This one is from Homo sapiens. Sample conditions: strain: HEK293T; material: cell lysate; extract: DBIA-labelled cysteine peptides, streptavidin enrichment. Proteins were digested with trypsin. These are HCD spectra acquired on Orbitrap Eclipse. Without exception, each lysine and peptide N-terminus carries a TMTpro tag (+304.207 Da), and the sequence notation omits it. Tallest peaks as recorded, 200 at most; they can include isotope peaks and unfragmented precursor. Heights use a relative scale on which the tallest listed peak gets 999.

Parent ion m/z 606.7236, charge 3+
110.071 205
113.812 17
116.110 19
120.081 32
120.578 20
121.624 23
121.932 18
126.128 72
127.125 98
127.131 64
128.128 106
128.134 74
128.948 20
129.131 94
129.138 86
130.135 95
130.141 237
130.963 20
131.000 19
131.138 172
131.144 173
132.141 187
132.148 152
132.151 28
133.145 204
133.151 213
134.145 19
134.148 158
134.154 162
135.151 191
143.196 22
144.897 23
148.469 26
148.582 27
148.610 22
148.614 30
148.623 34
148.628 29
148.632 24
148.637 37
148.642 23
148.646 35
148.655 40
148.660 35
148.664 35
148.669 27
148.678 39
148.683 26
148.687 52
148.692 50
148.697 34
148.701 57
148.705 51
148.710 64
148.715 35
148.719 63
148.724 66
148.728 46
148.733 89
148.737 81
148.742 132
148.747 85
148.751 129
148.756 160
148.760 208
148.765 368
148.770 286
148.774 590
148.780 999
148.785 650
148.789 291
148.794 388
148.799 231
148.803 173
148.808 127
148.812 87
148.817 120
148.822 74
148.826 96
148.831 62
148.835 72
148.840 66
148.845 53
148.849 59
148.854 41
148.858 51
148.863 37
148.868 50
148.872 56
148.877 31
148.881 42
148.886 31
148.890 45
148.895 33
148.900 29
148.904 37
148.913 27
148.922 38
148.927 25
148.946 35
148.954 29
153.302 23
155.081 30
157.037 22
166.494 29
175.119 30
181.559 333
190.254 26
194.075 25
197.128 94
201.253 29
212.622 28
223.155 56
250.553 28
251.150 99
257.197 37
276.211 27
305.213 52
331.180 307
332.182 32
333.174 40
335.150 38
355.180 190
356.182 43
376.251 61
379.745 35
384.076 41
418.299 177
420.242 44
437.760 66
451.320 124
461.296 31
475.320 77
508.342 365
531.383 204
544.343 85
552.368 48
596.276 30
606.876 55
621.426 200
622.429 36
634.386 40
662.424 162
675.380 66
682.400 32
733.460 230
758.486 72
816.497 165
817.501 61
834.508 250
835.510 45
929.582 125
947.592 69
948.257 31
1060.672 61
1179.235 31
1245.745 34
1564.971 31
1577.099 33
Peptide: LLMATILHLGK
Chance of being right: 99%
Calculated mass: 1817.1458 Da | Error: +1.7 ppm | Intensity explained: 34% | Cleavages seen: 10 of 10 | From protein: Coatomer subunit beta (COPB1, P53618) | Residues: 587-597 | Protein's organism: Homo sapiens | Observed mass: 1817.149 Da | Cleavage: one end was not made by the enzyme
Peak labels:
mz,ion
110.071,H immonium
126.128,tag reporter
127.125,tag reporter
127.131,tag reporter
128.128,tag reporter
128.134,tag reporter
129.131,tag reporter
129.138,tag reporter
130.135,tag reporter
130.141,tag reporter
131.138,tag reporter
131.144,tag reporter
132.141,tag reporter
132.148,tag reporter
132.151,tag reporter
133.145,tag reporter
133.151,tag reporter
134.145,tag reporter
134.148,tag reporter
134.154,tag reporter
135.151,tag reporter
305.213,intact tag
379.745,y4^2
418.299,b1
451.320,y1
508.342,y2
531.383,b2
621.426,y3
622.429,y3 13C
662.424,b3
733.460,b4
758.486,y4
816.497,b5-18
817.501,b5-18 13C
834.508,b5
835.510,b5 13C
929.582,b6-18
947.592,b6
1060.672,b7